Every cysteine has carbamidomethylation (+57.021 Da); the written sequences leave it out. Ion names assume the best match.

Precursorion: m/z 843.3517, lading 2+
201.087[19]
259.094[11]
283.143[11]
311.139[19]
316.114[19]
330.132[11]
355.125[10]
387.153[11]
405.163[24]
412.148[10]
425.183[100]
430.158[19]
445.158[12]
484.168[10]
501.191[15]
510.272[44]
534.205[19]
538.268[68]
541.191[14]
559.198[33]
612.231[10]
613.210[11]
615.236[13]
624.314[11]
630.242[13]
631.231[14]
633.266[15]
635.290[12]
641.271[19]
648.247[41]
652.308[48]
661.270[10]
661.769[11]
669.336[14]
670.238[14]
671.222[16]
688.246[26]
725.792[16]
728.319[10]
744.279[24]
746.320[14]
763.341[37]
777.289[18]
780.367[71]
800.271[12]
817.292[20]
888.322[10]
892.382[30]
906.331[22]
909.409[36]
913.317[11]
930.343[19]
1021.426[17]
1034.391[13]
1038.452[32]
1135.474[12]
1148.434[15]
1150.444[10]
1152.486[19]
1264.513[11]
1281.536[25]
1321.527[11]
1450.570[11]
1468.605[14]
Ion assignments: y2-H2O 201.087 | internal EE 259.094 | a2 283.143 | b2 311.139 | internal EGE 316.114 | y3-H2O 330.132 | y4-H2O 387.153 | y4 405.163 | b3 425.183 | internal ENEG 430.158 | internal EGEE 445.158 | internal NQEE 501.191 | a4 510.272 | y5 534.205 | b4 538.268 | a5 624.314 | y6-H2O 630.242 | y6 648.247 | b5 652.308 | b6-NH3 763.341 | y7 777.289 | b6 780.367 | y8-H2O 888.322 | b7-NH3 892.382 | y8 906.331 | b7 909.409 | b8-NH3 1021.426 | y9 1034.391 | b8 1038.452 | b9-NH3 1135.474 | y10 1148.434 | b9 1152.486 | b10-NH3 1264.513 | b10 1281.536 | b11-NH3 1321.527 | b12-NH3 1450.570
Candidate peptides: {"YFNINQEENEGEEA": 0.99}
Formula: C71H100N18O30
Error: +2.1 ppm
Explained intensity: 69%
Backbone bonds with an ion: 9 of 13
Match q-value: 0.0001
Observed mass: 1684.689 Da

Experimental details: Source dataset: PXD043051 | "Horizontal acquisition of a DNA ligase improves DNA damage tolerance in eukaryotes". The sample originates from Adineta vaga. The sample: material: whole animal soluble protein extract. Digestion enzyme: trypsin. Data acquired on timsTOF Pro.